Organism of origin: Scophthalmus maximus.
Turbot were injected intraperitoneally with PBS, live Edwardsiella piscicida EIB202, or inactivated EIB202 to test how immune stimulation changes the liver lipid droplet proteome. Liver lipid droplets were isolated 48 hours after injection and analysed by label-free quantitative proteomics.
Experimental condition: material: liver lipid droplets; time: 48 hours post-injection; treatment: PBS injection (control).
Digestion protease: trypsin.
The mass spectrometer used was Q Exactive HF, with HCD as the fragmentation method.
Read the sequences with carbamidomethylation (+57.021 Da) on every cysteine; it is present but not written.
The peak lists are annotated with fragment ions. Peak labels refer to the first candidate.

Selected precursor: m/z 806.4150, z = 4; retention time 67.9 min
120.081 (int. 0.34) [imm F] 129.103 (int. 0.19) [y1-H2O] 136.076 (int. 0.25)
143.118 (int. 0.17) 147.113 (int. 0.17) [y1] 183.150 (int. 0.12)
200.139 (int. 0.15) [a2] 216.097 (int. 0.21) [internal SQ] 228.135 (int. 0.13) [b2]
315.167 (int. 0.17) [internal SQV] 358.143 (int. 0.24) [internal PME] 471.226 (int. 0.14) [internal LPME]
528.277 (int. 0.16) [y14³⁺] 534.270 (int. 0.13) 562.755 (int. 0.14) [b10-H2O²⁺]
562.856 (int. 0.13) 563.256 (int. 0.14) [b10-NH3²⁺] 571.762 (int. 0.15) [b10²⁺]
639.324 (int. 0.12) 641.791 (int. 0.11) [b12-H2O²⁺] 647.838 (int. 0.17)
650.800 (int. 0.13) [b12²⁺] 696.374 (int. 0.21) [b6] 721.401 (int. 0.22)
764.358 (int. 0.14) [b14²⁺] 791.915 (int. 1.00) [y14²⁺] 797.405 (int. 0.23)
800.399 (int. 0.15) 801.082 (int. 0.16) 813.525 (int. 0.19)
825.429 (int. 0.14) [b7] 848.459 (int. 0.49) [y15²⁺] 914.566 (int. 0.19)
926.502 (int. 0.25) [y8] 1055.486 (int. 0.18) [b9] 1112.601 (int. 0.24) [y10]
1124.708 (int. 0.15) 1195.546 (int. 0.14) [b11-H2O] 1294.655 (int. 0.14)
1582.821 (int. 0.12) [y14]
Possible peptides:
1) NLAHFLEDDSASQVLPMEISVSNTHINLK [highly likely]
Calculated mass: 3221.6027 Da
Bonds covered: 11 of 28
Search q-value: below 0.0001